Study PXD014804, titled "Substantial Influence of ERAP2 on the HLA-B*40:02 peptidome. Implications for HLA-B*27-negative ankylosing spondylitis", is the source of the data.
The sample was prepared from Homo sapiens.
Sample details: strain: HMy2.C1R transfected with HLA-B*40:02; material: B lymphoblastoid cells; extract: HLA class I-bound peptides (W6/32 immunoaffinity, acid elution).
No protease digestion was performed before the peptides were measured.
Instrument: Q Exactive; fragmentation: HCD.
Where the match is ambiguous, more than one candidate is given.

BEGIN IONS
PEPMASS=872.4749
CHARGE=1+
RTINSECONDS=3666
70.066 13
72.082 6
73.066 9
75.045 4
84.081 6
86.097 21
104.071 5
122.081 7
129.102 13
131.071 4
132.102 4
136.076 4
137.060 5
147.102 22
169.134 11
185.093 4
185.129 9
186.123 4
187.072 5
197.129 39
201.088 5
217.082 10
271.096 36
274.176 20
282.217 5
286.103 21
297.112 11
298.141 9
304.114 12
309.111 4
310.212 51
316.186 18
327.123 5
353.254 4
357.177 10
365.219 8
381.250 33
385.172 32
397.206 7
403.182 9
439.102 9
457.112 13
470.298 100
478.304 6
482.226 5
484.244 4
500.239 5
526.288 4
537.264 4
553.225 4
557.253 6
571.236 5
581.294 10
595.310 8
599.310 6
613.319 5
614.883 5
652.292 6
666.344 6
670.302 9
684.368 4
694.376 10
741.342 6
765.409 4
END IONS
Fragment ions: y3 at 274.176, y5 at 470.298, b2 at 217.082, b3 at 304.114, b4 at 403.182, b5 at 500.239, b4-H2O at 385.172, b5-H2O at 482.226, b6-H2O at 581.294, b7-H2O at 694.376, b8-H2O at 765.409, int. PVI at 310.212, int. PVIA at 381.250, immonium P at 70.066, immonium V at 72.082, immonium L/I at 86.097
Suggested sequence: SESVPVIAA 99%
Molecular formula: C38H65N9O14
Monoisotopic mass: 871.4651 Da
Error: +2.9 ppm
Intensity explained: 45%
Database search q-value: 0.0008
Taxon: Homo sapiens